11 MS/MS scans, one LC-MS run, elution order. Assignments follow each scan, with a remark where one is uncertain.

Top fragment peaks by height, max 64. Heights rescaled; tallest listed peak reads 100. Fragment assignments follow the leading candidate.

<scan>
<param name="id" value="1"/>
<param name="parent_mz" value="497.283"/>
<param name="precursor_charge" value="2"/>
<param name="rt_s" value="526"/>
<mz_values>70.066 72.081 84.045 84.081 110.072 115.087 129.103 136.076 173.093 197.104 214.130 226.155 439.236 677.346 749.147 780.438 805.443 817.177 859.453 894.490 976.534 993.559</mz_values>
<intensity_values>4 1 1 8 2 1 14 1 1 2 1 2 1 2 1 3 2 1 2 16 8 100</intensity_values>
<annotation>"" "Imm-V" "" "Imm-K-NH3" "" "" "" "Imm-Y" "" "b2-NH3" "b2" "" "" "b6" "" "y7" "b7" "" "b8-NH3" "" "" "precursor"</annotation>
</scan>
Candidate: GRYSGRKAV [high]
Modified residues: none | Theoretical neutral mass: 992.5516 Da | Intensity explained: 70% | Bonds covered: 3 of 8

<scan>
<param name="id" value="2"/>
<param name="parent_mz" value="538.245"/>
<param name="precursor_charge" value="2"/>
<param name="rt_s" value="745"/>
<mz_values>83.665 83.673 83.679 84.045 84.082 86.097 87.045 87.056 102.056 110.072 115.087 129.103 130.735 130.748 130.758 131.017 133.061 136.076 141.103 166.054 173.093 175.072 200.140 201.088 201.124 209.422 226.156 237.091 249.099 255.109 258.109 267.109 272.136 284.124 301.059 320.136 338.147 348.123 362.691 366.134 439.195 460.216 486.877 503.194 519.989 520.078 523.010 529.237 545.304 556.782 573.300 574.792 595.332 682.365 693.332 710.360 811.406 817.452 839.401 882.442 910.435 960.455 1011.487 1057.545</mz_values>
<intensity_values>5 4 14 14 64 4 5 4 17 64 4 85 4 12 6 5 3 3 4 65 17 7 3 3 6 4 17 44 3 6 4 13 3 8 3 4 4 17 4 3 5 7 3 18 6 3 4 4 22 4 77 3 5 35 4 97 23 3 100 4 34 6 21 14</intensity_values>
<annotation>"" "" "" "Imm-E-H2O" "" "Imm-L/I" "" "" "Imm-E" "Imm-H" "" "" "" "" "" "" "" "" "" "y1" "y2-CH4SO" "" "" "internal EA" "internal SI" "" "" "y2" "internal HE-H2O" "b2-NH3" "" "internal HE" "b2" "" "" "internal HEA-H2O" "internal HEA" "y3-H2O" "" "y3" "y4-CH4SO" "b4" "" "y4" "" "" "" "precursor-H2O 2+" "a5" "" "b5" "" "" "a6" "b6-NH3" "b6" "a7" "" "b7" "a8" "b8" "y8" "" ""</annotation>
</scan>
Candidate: DRTSIHEAM(+15.99) [very high]
Modified residues: oxidation on M9 | Theoretical neutral mass: 1074.4764 Da | Intensity explained: 68% | Bonds covered: 7 of 8

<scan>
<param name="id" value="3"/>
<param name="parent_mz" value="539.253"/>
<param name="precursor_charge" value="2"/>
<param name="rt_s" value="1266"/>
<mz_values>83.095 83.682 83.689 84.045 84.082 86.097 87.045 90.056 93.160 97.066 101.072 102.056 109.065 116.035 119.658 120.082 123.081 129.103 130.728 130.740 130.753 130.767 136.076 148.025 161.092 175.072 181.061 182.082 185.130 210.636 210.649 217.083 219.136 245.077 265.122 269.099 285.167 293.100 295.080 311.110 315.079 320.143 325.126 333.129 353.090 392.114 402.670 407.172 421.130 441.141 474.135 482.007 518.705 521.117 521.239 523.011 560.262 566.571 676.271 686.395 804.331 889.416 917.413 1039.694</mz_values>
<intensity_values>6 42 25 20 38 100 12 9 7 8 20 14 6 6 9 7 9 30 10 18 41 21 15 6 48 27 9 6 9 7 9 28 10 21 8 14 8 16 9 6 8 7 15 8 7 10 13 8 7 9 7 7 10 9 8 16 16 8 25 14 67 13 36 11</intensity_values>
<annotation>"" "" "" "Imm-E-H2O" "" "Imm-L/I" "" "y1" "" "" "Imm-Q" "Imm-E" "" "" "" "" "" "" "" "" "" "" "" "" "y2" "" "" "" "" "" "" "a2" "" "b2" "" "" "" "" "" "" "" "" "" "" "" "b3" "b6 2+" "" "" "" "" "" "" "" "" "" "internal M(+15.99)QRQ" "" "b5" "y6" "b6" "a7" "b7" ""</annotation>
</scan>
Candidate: DEM(+15.99)QRQLAA [very high]
Modified residues: oxidation on M3 | Theoretical neutral mass: 1076.4921 Da | Intensity explained: 43% | Bonds covered: 6 of 8

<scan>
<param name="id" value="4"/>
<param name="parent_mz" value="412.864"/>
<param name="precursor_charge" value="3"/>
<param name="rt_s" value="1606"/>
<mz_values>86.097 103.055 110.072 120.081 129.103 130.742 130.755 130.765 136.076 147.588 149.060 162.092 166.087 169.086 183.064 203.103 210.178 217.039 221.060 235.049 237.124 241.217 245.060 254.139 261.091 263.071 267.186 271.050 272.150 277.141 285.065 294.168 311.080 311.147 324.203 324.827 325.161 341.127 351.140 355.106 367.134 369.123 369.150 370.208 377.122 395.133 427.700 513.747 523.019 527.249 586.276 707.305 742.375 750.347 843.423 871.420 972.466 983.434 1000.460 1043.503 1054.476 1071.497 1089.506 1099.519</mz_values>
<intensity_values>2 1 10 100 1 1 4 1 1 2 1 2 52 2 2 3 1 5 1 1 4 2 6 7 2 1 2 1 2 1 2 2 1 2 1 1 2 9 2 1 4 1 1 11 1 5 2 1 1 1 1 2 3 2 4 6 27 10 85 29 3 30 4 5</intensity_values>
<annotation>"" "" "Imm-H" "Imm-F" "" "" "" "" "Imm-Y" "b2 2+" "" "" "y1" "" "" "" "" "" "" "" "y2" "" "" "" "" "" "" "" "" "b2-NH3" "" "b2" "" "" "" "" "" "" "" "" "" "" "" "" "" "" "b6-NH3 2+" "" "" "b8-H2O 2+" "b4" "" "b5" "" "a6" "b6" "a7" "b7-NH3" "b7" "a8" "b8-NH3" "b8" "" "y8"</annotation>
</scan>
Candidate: HRYEREEAF [very high]
Modified residues: none | Theoretical neutral mass: 1235.5683 Da | Intensity explained: 78% | Bonds covered: 7 of 8

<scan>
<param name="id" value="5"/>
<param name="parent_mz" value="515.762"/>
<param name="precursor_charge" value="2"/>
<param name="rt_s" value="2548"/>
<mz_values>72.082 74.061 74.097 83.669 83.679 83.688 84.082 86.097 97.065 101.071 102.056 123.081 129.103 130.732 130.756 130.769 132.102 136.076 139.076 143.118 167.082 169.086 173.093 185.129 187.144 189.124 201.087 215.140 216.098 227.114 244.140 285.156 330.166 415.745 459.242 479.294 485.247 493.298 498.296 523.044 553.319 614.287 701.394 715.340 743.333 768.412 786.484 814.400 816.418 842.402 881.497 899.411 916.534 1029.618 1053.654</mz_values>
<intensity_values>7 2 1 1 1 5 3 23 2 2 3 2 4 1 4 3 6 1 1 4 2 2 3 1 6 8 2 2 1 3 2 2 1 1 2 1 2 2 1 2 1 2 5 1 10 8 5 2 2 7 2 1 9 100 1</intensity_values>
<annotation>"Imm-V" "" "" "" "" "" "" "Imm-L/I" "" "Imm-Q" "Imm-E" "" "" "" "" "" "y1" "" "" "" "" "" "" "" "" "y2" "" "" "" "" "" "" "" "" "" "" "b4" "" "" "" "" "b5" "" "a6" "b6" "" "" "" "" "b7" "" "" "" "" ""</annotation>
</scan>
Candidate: REAQEEVGL [very high]
Modified residues: none | Theoretical neutral mass: 1029.5091 Da | Intensity explained: 25% | Bonds covered: 5 of 8

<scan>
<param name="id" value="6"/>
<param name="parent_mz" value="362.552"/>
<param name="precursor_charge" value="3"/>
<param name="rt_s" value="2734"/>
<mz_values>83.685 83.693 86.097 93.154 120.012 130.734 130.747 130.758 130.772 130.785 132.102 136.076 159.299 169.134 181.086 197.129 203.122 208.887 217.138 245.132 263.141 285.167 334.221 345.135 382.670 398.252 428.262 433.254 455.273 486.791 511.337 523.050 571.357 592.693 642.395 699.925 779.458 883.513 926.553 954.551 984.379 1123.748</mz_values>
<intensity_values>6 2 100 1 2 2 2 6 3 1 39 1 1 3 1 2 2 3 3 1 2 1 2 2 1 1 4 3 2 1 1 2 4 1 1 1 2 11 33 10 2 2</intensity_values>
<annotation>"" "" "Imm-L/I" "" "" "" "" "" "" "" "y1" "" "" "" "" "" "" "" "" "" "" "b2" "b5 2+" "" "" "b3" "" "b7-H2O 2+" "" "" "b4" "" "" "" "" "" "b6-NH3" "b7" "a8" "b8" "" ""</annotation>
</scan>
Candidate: QRLIRESAL [very high]
Modified residues: none | Theoretical neutral mass: 1084.6353 Da | Intensity explained: 76% | Bonds covered: 6 of 8

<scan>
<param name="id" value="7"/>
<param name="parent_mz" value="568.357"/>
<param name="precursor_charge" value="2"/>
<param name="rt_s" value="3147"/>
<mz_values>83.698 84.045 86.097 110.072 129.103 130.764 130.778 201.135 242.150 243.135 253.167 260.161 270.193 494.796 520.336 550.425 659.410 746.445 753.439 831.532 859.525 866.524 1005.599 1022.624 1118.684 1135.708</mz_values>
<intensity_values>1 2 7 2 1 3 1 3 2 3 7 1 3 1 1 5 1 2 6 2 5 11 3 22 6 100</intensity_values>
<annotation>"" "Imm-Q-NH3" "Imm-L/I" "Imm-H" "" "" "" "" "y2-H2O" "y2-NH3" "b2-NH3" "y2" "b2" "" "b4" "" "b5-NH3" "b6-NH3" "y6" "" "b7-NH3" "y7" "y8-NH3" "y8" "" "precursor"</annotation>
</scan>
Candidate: LRLHRSLQL [very high]
Modified residues: none | Theoretical neutral mass: 1134.6986 Da | Intensity explained: 88% | Bonds covered: 5 of 8

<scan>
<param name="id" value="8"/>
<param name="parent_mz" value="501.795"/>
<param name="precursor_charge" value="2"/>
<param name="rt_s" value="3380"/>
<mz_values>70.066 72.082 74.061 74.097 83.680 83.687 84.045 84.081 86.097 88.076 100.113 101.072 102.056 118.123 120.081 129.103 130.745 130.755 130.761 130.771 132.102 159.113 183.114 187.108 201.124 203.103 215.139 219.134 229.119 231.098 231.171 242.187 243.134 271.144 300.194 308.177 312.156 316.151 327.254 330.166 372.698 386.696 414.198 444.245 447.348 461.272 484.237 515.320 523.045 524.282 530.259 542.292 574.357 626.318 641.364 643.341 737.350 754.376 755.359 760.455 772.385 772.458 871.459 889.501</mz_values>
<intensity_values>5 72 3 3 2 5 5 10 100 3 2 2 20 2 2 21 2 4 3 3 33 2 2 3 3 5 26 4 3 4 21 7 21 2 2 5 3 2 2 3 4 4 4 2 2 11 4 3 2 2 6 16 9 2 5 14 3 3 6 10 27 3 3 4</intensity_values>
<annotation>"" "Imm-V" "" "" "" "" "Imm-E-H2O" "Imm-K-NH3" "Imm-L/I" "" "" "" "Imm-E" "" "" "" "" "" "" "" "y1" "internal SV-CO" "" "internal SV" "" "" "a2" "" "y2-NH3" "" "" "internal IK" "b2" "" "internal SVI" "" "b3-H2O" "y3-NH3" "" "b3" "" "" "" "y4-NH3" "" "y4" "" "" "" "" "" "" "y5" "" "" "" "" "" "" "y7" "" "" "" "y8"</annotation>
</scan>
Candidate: IESVIKSNL [very high]
Modified residues: none | Theoretical neutral mass: 1001.5757 Da | Intensity explained: 61% | Bonds covered: 6 of 8

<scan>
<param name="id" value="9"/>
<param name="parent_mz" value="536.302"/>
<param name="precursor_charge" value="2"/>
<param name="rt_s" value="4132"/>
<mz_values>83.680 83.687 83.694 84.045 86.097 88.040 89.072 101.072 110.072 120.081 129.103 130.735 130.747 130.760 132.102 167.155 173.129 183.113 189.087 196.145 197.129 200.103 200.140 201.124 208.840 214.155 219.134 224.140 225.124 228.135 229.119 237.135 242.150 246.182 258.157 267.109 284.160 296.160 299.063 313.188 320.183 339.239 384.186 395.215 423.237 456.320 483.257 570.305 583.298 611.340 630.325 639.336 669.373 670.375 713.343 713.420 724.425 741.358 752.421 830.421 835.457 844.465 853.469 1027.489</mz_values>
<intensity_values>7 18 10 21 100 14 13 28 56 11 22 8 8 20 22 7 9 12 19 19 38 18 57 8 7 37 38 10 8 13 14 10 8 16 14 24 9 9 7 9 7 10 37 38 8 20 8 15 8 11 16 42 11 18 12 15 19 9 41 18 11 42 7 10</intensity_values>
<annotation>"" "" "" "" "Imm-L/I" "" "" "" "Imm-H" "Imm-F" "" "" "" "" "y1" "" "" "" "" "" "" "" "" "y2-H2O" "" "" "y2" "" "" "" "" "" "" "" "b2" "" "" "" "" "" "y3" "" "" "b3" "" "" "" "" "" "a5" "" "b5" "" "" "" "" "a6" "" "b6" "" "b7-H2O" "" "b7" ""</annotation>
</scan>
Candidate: TRHPFLTSL [very high]
Modified residues: none | Theoretical neutral mass: 1070.5873 Da | Intensity explained: 35% | Bonds covered: 6 of 8

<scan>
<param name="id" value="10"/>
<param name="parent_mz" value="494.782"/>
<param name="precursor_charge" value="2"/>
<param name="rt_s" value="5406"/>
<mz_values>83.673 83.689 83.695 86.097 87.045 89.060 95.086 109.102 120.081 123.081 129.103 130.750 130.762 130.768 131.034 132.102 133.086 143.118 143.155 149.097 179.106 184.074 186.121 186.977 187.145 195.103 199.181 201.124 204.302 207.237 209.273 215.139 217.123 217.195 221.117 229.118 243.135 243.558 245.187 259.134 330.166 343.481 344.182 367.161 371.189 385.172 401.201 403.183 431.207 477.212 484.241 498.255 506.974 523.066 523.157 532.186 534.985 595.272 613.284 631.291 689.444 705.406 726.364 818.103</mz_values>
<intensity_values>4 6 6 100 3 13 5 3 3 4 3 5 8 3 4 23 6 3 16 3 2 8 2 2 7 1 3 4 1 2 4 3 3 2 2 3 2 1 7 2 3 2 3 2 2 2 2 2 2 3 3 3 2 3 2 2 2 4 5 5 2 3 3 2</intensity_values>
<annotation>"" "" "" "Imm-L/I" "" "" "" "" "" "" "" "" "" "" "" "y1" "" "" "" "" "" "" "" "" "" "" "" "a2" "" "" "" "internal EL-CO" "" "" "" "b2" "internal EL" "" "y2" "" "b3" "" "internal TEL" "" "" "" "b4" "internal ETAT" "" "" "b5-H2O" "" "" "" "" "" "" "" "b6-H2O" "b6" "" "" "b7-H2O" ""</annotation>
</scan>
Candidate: VETATELLL [high]
Modified residues: none | Theoretical neutral mass: 987.5488 Da | Intensity explained: 49% | Bonds covered: 6 of 8

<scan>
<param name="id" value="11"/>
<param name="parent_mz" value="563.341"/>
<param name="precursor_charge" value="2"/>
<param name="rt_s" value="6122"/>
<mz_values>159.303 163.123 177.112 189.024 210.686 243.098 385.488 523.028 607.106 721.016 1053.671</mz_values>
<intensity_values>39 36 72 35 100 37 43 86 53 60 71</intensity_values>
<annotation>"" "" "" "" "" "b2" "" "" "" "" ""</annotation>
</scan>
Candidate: (+42.01)-AEKRPLRTL [low]

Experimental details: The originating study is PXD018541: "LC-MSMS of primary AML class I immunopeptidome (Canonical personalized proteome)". Sample: Homo sapiens. The study sought tumor-specific antigens for an anti-leukemia vaccine by deep profiling of MHC class I-presented peptides from primary acute myeloid leukemia samples of 19 patients. Immunopeptidomes were searched against personalized canonical proteomes derived from each patient's RNA sequencing. One patient sample was expanded as a xenograft tumor in immunodeficient mice. Experimental condition: material: leukemic blasts; clinical group: acute myeloid leukemia; extract: MHC class I peptides. Was there a digestion step? No, the peptides were measured without protease treatment. Acquisition was done on Q Exactive HF.